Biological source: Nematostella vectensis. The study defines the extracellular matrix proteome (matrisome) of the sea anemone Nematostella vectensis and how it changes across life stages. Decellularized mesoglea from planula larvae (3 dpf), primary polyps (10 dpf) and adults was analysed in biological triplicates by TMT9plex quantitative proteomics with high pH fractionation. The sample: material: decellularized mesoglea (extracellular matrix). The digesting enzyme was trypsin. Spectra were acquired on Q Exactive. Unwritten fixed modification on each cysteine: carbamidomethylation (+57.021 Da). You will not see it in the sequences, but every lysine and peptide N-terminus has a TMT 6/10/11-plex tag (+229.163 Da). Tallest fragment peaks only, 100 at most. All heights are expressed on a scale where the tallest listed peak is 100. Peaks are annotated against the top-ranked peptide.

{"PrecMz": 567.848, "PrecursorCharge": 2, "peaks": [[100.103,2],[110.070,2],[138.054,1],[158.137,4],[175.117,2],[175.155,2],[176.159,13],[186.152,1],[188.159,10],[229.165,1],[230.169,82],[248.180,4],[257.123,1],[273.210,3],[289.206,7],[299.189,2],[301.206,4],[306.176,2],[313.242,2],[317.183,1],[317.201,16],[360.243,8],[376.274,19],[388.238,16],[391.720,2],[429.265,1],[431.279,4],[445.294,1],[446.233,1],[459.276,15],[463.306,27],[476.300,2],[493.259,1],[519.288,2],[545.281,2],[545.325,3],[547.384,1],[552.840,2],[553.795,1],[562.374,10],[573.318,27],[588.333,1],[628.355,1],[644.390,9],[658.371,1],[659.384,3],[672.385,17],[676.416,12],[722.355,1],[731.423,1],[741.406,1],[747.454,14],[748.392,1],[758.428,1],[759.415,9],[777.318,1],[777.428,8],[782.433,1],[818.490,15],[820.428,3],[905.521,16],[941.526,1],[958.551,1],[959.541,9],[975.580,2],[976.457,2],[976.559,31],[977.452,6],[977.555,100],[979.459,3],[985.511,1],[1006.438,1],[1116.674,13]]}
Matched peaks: 230.169 (whole tag), 257.123 (int AAN), 289.206 (a1), 317.201 (b1), 360.243 (a2), 376.274 (y1), 388.238 (b2), 431.279 (a3), 445.294 (y2-H2O), 459.276 (b3), 463.306 (y2), 545.325 (a4), 562.374 (y3), 573.318 (b4), 644.390 (a5), 659.384 (y4-NH3), 672.385 (b5), 676.416 (y4), 731.423 (a6), 741.406 (b6-H2O), 747.454 (y5), 759.415 (b6), 818.490 (y6)
Leading candidate: SAANVSK [secure, 99%]
Modified residues: only the fixed ones; Explained intensity: 53%; Bond coverage: 6 of 6; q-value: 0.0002; Protein: Peptidase M3A/M3B catalytic domain-containing protein (NEMVEDRAFT_v1g178888, A7RJZ8); Protein positions: 273-279; Observed mass: 1133.681 Da